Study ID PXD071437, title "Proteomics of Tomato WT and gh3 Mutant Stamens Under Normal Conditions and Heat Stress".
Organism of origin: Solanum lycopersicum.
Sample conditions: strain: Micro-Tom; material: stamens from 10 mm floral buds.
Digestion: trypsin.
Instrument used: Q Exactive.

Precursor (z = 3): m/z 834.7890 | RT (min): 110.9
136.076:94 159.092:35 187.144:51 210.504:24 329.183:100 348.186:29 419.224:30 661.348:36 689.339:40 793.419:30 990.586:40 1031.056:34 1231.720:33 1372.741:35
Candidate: TLNLPPGPPGWPVVGNLFQVAGSGK
How sure: good, 90%
Modified residues: none | Elemental formula: C117H180N30O31 | Calculated monoisotopic mass: 2501.3431 Da | Matched intensity: 56% | Cleavages seen: 6 of 24
Ions assigned:
mz,ion
159.092,immonium W
187.144,a2
329.183,b3
348.186,y4
419.224,y5
793.419,y8
1031.056,y21++
1372.741,y14